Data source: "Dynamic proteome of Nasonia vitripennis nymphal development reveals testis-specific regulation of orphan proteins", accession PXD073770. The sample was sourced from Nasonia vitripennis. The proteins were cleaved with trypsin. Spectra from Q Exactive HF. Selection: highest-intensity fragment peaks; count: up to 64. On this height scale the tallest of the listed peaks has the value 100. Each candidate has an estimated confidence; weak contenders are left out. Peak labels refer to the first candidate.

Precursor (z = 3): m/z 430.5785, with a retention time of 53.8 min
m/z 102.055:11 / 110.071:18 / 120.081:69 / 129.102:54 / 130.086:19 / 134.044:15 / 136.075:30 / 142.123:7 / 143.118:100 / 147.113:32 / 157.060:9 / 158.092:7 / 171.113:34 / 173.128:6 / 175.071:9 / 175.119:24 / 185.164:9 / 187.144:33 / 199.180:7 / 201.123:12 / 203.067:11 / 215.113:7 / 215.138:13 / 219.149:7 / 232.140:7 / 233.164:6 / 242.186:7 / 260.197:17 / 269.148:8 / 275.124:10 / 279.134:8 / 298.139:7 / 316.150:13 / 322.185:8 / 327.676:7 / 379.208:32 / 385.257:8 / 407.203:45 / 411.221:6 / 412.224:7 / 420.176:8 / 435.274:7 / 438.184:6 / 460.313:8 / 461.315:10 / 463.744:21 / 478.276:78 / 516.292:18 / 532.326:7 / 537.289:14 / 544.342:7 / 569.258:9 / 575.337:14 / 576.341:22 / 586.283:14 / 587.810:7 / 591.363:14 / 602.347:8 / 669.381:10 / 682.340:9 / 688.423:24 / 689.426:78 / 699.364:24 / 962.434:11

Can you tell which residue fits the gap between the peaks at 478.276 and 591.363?
A difference of 113.087 is observed; it matches leucine or isoleucine (L/I), residue mass 113.084.

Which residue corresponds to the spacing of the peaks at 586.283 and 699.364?
With a residue mass of 113.084, leucine or isoleucine (L/I) matches the gap of 113.081.

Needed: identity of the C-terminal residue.
Arginine, R.

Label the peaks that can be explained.
| m/z | ion |
|---|---|
| 175.119 | y1 |
| 232.140 | y2 |
| 379.208 | y3 |
| 478.276 | y4 |
| 591.363 | y5 |
| 242.186 | b2 |
| 586.283 | b5 |
| 699.364 | b6 |
| 158.092 | y1-NH3 |
| 215.113 | y2-NH3 |
| 569.258 | b5-NH3 |
| 682.340 | b6-NH3 |
| 120.081 | immonium F |

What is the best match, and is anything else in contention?
IKDDNLIVFGR
Est. probability: 98%
Close rivals: none

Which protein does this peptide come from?
Retinoid-inducible serine carboxypeptidase (A0A7M7Q0L0), residues 424 to 434.

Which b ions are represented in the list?
b2, b5 and b6.

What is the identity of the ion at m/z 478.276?
m/z 478.276, ion y4, the last 4 residues (VFGR), charge 1+.

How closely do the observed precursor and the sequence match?
Using the theoretical m/z of 430.5786, one obtains an error of -0.2 ppm.